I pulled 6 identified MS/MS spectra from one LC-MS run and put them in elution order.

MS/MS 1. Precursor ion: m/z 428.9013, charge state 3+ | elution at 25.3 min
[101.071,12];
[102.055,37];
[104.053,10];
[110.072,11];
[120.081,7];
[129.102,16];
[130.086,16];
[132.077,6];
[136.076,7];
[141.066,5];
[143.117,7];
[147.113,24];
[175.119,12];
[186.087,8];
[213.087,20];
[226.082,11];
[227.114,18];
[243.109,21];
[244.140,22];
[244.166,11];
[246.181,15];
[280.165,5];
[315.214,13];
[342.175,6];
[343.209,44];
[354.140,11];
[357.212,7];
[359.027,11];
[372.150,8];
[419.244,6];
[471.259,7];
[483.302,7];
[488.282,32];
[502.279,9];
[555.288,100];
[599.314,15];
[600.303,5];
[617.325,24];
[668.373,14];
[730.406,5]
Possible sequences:
#1 SRVPDLENQVK - 99%
Calculated monoisotopic mass: 1283.6834 Da
Precursor mass error: -1.0 ppm
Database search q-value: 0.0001
Precursor neutral mass: 1283.682 Da
Explained peaks: 101.071 imm Q; 102.055 imm E; 129.102 y1-H2O; 130.086 y1-NH3; 147.113 y1; 213.087 PD internal; 227.114 b2-NH3; 243.109 NQ internal; 244.140 b2; 246.181 y2; 315.214 a3; 342.175 NQV internal; 343.209 b3; 354.140 ENQ-H2O internal; 357.212 y3-NH3; 372.150 ENQ internal; 471.259 y4-NH3; 488.282 y4; 555.288 b5; 599.314 y5-H2O; 600.303 y5-NH3; 617.325 y5; 668.373 b6; 730.406 y6

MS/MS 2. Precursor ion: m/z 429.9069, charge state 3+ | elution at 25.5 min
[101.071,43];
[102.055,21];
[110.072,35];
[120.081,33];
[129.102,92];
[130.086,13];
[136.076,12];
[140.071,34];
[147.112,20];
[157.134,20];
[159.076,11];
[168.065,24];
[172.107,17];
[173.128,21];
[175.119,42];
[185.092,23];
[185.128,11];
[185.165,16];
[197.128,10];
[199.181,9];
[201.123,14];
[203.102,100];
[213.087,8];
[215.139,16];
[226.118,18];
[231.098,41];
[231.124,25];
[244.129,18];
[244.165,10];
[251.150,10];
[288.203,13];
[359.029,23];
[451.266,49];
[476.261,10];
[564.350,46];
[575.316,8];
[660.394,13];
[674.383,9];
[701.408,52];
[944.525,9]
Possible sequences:
#1 TEIDKHIYLR - 99%
Calculated monoisotopic mass: 1286.6983 Da
Precursor mass error: +0.5 ppm
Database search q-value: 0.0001
Precursor neutral mass: 1286.699 Da
Explained peaks: 102.055 imm E; 110.072 imm H; 136.076 imm Y; 175.119 y1; 203.102 a2; 213.087 b2-H2O; 231.098 b2; 244.129 DK internal; 251.150 HI internal; 288.203 y2; 451.266 y3; 564.350 y4; 701.408 y5; 944.525 y7

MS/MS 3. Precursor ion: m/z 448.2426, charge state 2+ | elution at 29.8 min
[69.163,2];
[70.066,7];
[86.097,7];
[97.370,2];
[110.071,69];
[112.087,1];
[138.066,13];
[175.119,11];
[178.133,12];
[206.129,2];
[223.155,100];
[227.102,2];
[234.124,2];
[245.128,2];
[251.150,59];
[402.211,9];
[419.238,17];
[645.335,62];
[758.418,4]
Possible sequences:
#1 HLPEPFR - 99%
Calculated monoisotopic mass: 894.4712 Da
Precursor mass error: -0.6 ppm
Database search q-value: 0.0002
Precursor neutral mass: 894.471 Da
Explained peaks: 70.066 imm P; 86.097 imm L/I; 110.071 imm H; 112.087 imm R-NH3; 175.119 y1; 223.155 a2; 227.102 PE internal; 245.128 PF internal; 251.150 b2; 402.211 y3-NH3; 419.238 y3; 645.335 y5; 758.418 y6

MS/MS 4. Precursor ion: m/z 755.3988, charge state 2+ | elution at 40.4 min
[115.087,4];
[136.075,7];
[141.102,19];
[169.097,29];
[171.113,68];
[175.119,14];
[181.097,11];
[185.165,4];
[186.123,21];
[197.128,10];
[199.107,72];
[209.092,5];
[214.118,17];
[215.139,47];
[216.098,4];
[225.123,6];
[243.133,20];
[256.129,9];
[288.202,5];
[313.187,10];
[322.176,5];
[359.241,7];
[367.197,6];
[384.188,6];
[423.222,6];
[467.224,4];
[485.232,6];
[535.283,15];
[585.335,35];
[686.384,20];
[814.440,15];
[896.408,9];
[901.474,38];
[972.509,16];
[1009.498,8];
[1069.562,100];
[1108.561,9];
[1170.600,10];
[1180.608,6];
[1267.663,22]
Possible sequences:
#1 ELPTPASQTPEALR - 99%
Calculated monoisotopic mass: 1508.7835 Da
Precursor mass error: -0.3 ppm
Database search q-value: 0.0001
Precursor neutral mass: 1508.783 Da
Explained peaks: 141.102 PA-CO internal; 169.097 PA internal; 171.113 PT-CO internal; 175.119 y1; 181.097 PT-H2O internal; 199.107 PT internal; 215.139 a2; 216.098 SQ internal; 225.123 b2-H2O; 243.133 b2; 256.129 PAS internal; 288.202 y2; 322.176 b3-H2O; 359.241 y3; 367.197 PTPA internal; 384.188 PASQ internal; 423.222 b4-H2O; 485.232 PASQT internal; 535.283 y10 2+; 585.335 y5; 686.384 y6; 814.440 y7; 901.474 y8; 972.509 y9; 1069.562 y10; 1170.600 y11; 1267.663 y12

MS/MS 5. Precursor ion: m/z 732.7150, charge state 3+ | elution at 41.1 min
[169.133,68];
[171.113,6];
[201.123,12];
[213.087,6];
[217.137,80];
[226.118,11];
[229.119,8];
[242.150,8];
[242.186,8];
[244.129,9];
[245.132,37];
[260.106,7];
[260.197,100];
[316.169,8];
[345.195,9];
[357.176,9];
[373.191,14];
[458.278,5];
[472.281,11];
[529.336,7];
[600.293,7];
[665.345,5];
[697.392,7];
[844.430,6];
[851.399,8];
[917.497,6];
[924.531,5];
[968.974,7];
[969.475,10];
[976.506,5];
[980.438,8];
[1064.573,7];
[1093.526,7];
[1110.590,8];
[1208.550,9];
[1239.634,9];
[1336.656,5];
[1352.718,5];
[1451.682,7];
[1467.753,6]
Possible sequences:
#1 IMAGIDKDIEGEARPQPDIK - 99%
Calculated monoisotopic mass: 2195.1256 Da
Precursor mass error: -1.1 ppm
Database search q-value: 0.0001
Precursor neutral mass: 2195.123 Da
Explained peaks: 171.113 GI internal; 201.123 ID-CO internal; 213.087 PD internal; 217.137 a2; 226.118 PQ internal; 229.119 ID internal; 242.150 AGI internal; 242.186 y2-H2O; 244.129 DK internal; 245.132 b2; 260.106 MAG internal; 260.197 y2; 316.169 b3; 345.195 a4; 357.176 AGID internal; 373.191 b4; 472.281 y4; 697.392 y6; 844.430 b8; 924.531 y8; 968.974 b18 2+; 969.475 b18 2+ M+1; 976.506 y18 2+; 1110.590 y10; 1239.634 y11; 1352.718 y12; 1467.753 y13

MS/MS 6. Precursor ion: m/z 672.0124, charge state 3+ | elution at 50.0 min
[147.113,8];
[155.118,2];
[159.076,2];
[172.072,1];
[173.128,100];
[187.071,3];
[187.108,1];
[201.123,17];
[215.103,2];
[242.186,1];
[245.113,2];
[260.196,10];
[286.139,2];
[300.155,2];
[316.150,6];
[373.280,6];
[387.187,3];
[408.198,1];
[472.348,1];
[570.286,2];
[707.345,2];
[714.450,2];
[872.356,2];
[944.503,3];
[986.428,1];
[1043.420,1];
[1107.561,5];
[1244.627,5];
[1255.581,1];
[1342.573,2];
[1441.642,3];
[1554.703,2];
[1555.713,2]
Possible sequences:
#1 TVDALGNVHYDDNQVILK - 99%
Calculated monoisotopic mass: 2013.0167 Da
Precursor mass error: -0.7 ppm
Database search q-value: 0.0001
Precursor neutral mass: 2013.015 Da
Explained peaks: 147.113 y1; 159.076 DA-CO internal; 172.072 GN internal; 173.128 a2; 187.071 DA internal; 187.108 VD-CO internal; 201.123 b2; 215.103 VD internal; 242.186 y2-H2O; 260.196 y2; 286.139 VDA internal; 300.155 DAL internal; 316.150 b3; 373.280 y3; 387.187 b4; 408.198 GNVH internal; 472.348 y4; 714.450 y6; 944.503 y8; 1107.561 y9; 1244.627 y10

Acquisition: The sample derives from Escherichia coli. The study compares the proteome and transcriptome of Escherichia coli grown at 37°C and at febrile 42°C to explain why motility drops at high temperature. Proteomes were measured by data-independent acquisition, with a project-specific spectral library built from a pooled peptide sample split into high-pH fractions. Experimental condition: run type: fraction series; material: cells; pool: peptides of all growth temperatures (37°C and 42°C); extract: high pH reversed-phase peptide fraction. Proteins were subjected to digestion with trypsin. MS instrument: Q Exactive.